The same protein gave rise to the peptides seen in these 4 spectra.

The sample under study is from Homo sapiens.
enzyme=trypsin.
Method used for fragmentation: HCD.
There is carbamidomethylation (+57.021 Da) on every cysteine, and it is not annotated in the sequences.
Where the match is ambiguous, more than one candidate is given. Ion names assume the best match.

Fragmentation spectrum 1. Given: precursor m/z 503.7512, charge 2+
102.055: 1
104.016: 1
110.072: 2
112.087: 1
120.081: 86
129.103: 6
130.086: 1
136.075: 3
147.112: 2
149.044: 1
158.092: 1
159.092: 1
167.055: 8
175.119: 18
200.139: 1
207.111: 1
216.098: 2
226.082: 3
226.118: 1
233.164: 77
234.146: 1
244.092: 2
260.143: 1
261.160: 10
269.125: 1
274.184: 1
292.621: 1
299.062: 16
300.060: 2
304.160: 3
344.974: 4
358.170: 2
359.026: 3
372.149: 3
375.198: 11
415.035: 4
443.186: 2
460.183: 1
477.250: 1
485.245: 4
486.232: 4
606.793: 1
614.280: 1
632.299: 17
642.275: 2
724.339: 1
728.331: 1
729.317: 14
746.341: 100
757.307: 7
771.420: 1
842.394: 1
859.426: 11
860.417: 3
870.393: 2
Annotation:
* 175.119 = y1+
* 304.160 = y2+
* 746.341 = y6+
* 859.426 = y7+
* 261.160 = b2+
* 375.198 = b3+
* 632.299 = b5+
* 158.092 = y1-NH3+
* 485.245 = y4-H2O+
* 728.331 = y6-H2O+
* 729.317 = y6-NH3+
* 842.394 = y7-NH3+
* 486.232 = b4-H2O+
* 233.164 = a2+
* 216.098 = int(NE-CO)
* 226.082 = int(NE-H2O)
* 244.092 = int(NE)
* 372.149 = int(NEQ)
* 443.186 = int(NEQA)
* 102.055 = imm(E)
* 112.087 = imm(R-NH3)
* 120.081 = imm(F)
Matches:
#1 FINEQAER (firm, 99%)

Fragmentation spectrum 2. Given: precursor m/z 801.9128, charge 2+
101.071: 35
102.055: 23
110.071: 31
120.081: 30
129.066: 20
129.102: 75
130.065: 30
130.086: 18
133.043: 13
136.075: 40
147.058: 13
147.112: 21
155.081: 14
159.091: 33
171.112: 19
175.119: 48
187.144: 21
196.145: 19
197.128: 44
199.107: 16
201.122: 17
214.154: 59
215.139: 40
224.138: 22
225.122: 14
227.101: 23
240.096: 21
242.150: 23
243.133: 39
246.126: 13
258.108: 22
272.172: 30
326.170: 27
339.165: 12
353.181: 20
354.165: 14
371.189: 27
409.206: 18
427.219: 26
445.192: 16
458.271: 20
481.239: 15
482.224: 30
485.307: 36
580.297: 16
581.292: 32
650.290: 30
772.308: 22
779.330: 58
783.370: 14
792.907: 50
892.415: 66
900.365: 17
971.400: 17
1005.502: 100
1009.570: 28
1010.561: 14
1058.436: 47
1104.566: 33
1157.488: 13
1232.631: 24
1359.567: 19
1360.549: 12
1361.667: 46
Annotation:
* 175.119 = y1+
* 650.290 = y5+
* 779.330 = y6+
* 892.415 = y7+
* 1005.502 = y8+
* 1104.566 = y9+
* 1232.631 = y10+
* 1361.667 = y11+
* 242.150 = b2+
* 371.189 = b3+
* 224.138 = b2-H2O+
* 225.122 = b2-NH3+
* 353.181 = b3-H2O+
* 354.165 = b3-NH3+
* 481.239 = b4-H2O+
* 482.224 = b4-NH3+
* 580.297 = b5-H2O+
* 581.292 = b5-NH3+
* 101.071 = a1+
* 214.154 = a2+
* 792.907 = precursor-H2O++
* 215.139 = int(IE-CO)
* 240.096 = int(EQ-H2O)
* 243.133 = int(IE)
* 258.108 = int(EQ)
* 102.055 = imm(E)
Matches:
#1 QIEQVLIESEQMR (firm, 99%)

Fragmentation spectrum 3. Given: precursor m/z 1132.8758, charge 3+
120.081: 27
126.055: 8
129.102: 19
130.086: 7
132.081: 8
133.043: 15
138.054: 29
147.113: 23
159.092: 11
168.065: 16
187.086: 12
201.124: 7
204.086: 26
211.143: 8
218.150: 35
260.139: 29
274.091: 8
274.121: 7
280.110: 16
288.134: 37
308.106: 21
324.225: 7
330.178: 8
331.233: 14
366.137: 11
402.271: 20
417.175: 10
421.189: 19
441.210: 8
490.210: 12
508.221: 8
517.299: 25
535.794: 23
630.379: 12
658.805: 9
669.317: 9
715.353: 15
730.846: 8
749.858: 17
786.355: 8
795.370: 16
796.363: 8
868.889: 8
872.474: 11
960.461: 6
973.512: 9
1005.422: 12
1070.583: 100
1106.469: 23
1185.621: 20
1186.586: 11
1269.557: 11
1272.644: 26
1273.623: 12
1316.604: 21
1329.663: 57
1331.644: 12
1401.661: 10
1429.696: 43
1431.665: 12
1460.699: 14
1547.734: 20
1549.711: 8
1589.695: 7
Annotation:
* 147.113 = y1+
* 218.150 = y2+
* 331.233 = y3+
* 402.271 = y4+
* 517.299 = y5+
* 630.379 = y6+
* 872.474 = y8+
* 973.512 = y9+
* 1070.583 = y10+
* 535.794 = y10++
* 1185.621 = y11+
* 1272.644 = y12+
* 1329.663 = y13+
* 1460.699 = y14+
* 730.846 = y14++
* 1547.734 = y15+
* 288.134 = b2+
* 417.175 = b3+
* 1005.422 = b8+
* 1106.469 = b9+
* 1316.604 = b11+
* 658.805 = b11++
* 1429.696 = b12+
* 715.353 = b12++
* 1589.695 = b13+
* 795.370 = b13++
* 868.889 = b14++
* 129.102 = y1-H2O+
* 130.086 = y1-NH3+
* 201.124 = y2-NH3+
* 786.355 = b13-H2O++
* 960.461 = b16-NH3++
* 1431.665 = b25-H2O++
* 260.139 = a2+
* 211.143 = int(PL)
* 274.121 = int(IC)
* 280.110 = int(CF-CO)
* 308.106 = int(CF)
* 324.225 = int(PLI)
* 421.189 = int(ICF)
* 441.210 = int(PTNQ)
* 508.221 = int(CFLS)
* 669.317 = int(PTNQID)
* 120.081 = imm(F)
* 133.043 = imm(C(cam))
* 159.092 = imm(W)
Matches:
#1 TWEESDTRTPLICFLSMGSDPTNQIDALAK (firm, 99%)

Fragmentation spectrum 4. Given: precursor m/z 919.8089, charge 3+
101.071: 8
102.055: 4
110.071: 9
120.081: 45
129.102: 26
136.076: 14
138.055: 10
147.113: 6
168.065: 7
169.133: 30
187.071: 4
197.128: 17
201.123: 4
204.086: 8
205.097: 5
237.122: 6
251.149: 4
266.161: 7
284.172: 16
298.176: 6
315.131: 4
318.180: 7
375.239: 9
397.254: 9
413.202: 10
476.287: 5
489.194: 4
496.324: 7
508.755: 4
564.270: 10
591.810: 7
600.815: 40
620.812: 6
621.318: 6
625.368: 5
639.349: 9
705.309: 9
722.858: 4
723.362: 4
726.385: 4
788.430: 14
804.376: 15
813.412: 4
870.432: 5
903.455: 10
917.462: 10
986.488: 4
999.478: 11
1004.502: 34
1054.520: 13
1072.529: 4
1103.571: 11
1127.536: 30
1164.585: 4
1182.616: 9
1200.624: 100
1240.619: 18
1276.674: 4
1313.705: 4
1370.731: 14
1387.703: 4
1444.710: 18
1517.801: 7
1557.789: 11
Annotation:
* 147.113 = y1+
* 284.172 = y2+
* 397.254 = y3+
* 496.324 = y4+
* 625.368 = y5+
* 788.430 = y6+
* 903.455 = y7+
* 1004.502 = y8+
* 1103.571 = y9+
* 1200.624 = y10+
* 600.815 = y10++
* 1313.705 = y11+
* 1370.731 = y12+
* 1517.801 = y13+
* 375.239 = b3+
* 476.287 = b4+
* 639.349 = b5+
* 726.385 = b6+
* 813.412 = b7+
* 870.432 = b8+
* 999.478 = b9+
* 1127.536 = b10+
* 564.270 = b10++
* 1240.619 = b11+
* 620.812 = b11++
* 1444.710 = b13+
* 722.858 = b13++
* 1557.789 = b14+
* 129.102 = y1-H2O+
* 266.161 = y2-H2O+
* 986.488 = y8-H2O+
* 1182.616 = y10-H2O+
* 591.810 = y10-H2O++
* 169.133 = int(PV-CO)
* 187.071 = int(GE)
* 197.128 = int(PV)
* 201.123 = int(VT)
* 205.097 = int(FG)
* 251.149 = int(LH)
* 298.176 = int(PVT)
* 315.131 = int(GEQ)
* 318.180 = int(LFG)
* 413.202 = int(PVTD)
* 705.309 = int(PVTDYE)
* 101.071 = imm(Q)
* 102.055 = imm(E)
* 110.071 = imm(H)
* 120.081 = imm(F)
* 136.076 = imm(Y)
* 621.318 = b11++ M+1
* 723.362 = b13++ M+1
Matches:
#1 KFVTYSSGEQLFGLPVTDYEVLHK (firm, 99%)

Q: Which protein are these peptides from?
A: Dynein axonemal heavy chain 8 (DNAH8, Q96JB1).